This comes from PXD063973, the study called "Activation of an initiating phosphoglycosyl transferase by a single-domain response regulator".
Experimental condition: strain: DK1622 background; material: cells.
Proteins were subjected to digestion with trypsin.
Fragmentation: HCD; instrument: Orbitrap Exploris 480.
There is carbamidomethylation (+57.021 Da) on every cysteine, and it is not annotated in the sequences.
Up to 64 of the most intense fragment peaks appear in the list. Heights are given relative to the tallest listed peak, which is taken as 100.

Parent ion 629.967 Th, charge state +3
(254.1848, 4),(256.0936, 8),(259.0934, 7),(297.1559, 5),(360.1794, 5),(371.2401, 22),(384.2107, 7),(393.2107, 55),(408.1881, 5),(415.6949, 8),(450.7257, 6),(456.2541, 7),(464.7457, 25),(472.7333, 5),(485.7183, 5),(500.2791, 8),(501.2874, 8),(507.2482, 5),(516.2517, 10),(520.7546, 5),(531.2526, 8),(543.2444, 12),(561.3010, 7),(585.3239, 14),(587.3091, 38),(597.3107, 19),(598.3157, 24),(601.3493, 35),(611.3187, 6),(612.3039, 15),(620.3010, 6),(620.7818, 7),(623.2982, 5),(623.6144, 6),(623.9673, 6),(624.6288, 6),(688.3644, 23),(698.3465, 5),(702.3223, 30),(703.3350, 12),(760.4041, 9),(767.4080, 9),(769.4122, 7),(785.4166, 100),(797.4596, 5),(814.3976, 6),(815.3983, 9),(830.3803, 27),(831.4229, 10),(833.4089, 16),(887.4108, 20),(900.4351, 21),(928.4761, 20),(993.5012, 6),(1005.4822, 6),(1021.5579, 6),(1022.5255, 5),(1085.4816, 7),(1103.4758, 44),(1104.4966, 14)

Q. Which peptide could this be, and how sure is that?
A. {"VRAEMDQGTDPTSEPVR": 0.99}

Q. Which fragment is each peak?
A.
- y7, 785.42
- y7++, 393.21
- b10, 1103.48
- y5, 587.31
- b6, 702.32
- b7, 830.38
- y6, 688.36
- y3, 371.24
- y8, 900.44
- b8, 887.41
- b10-H2O++, 543.24
- y7-H2O, 767.41
- b7++, 415.69
- y4, 500.28
- b4, 456.25
- y7-H2O++, 384.21
- b10-H2O, 1085.48
- prec-H2O+++, 623.97
- y8++, 450.73
- y10-H2O++, 520.75
- b9-H2O++, 485.72

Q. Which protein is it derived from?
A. Albicidin resistance domain protein (MXAN_6741, Q1CXL5), residues 40 to 56.